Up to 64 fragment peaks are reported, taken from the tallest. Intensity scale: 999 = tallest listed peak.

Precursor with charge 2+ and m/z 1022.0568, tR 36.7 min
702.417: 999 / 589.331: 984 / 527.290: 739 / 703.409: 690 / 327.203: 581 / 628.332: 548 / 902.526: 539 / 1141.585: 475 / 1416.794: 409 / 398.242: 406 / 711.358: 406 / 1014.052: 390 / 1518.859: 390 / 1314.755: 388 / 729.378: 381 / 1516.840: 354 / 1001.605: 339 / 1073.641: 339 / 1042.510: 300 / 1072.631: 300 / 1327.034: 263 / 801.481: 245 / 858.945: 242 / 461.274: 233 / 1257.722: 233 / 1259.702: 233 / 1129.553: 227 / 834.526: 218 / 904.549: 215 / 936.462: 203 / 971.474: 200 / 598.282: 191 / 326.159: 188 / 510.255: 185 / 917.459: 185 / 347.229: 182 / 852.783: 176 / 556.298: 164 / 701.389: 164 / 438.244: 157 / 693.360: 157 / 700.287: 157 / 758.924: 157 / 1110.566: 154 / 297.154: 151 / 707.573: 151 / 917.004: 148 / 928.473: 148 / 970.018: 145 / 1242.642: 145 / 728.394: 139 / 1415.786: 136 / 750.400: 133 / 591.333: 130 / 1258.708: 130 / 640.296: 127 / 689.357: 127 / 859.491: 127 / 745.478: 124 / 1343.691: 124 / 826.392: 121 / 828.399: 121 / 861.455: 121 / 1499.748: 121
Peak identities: 347.229 [y3 +TVK], 461.274 [y4 +N], 589.331 [y5 +Q], 702.417 [y6 +L], 801.481 [y7 +V], 902.526 [y8 +T], 1001.605 [y9 +V], 1072.631 [y10 +A], 1257.722 [y12 +GQ], 1314.755 [y13 +G], 1415.786 [y14 +T], 1516.840 [y15 +T], 758.924 [y15++], 858.945 [y17++ +AE], 327.203 [b3 +NVI], 398.242 [b4 +A], 527.290 [b5 +E], 628.332 [b6 +T], 729.378 [b7 +T], 971.474 [b10 +GGQ], 1042.510 [b11 +A], 1141.585 [b12 +V], 1242.642 [b13 +T], 750.400 [y15-NH3++], 510.255 [b5-NH3], 711.358 [b7-H2O], 826.392 [b9-NH3], 701.389 [a7], 1073.641 [y10 M+1]
Possible identities:
1) NVIAETTGGQAVTVLQNTVK (confidence 99%)
Calculated mass: 2042.1008 Da
Precursor mass error: -0.8 ppm
Intensity explained: 60%
Backbone bonds with an ion: 14 of 19
Taxon: Ovis aries
Measured neutral mass: 2042.099 Da
Residues the ladder does not order: N1-I3, G9-Q10, T18-K20

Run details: Sample origin: Ovis aries. Proteomic profiling of biodegradable small-diameter tissue-engineered vascular grafts explanted from the sheep carotid artery after long-term implantation, to find molecular signatures of graft remodelling or failure. Grafts are compared with intact contralateral carotid arteries from the same animals. The digestion used trypsin. Mass spectrometer used: timsTOF Pro.